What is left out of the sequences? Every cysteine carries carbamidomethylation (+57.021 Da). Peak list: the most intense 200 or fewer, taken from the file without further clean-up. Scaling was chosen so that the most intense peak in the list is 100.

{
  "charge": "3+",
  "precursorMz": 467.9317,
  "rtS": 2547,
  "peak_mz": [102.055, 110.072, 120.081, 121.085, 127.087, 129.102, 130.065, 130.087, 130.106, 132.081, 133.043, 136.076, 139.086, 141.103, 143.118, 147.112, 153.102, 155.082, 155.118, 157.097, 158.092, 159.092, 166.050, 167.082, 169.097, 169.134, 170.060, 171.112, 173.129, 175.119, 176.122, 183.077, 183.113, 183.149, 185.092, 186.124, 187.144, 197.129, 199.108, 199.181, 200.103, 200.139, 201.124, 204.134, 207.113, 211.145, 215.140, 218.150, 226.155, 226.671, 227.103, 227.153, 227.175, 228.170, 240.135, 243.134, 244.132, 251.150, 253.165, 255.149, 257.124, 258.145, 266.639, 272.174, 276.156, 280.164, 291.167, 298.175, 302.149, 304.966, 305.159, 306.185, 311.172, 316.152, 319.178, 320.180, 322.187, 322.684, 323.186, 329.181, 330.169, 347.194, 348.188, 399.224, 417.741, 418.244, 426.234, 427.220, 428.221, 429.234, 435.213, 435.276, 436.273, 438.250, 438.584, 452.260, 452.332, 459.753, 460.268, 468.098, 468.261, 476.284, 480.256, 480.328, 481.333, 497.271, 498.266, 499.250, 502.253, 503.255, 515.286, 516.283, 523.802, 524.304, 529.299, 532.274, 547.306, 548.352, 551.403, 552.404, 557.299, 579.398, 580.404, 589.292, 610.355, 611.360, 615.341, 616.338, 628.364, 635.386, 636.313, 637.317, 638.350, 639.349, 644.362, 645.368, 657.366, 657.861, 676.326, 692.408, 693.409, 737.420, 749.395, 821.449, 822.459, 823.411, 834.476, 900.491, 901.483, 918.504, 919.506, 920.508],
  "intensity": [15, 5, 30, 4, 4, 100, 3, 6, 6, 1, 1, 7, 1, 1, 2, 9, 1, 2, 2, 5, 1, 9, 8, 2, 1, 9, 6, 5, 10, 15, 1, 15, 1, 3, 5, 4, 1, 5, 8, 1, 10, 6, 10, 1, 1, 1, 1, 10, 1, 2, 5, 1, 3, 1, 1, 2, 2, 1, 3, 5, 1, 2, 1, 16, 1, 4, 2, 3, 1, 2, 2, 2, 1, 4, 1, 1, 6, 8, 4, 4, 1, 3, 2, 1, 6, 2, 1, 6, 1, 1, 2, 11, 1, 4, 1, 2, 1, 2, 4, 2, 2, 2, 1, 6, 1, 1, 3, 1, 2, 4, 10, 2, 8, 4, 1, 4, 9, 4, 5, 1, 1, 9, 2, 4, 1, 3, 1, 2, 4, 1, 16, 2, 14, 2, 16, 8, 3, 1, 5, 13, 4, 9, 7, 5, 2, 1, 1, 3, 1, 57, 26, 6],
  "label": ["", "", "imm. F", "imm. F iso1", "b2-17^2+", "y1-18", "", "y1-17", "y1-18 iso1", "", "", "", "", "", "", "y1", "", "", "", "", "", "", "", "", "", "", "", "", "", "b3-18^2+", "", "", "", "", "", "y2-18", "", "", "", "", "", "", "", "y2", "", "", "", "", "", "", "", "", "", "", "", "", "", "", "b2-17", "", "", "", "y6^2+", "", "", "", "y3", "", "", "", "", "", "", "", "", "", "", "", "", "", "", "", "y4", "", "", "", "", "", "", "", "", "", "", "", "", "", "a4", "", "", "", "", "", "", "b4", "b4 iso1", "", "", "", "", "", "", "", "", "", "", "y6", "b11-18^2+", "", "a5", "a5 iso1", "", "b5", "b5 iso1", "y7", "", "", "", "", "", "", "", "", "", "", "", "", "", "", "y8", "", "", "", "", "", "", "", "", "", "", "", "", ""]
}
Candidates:
1) LRPIVFSGPSGSGK, near certain
Intensity explained: 29%
Cleavages seen: 9 of 13
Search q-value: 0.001
Protein's organism: Dreissena polymorpha
Observed mass: 1400.773 Da
Further peaks fit a co-eluting peptide: AKSIDLEPSLEAK [z=3] - b2 200.139, y2 218.150, y3 347.194, b5 515.286, b6 628.364, y6 644.362

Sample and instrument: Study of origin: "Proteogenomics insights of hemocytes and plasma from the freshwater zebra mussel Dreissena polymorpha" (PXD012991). Sample source (organism): Dreissena polymorpha. Proteins run briefly into SDS-PAGE, excised as a single band, trypsin digested; peptides analysed by LC-MS/MS on a Q Exactive HF. Proteolytic enzyme: trypsin.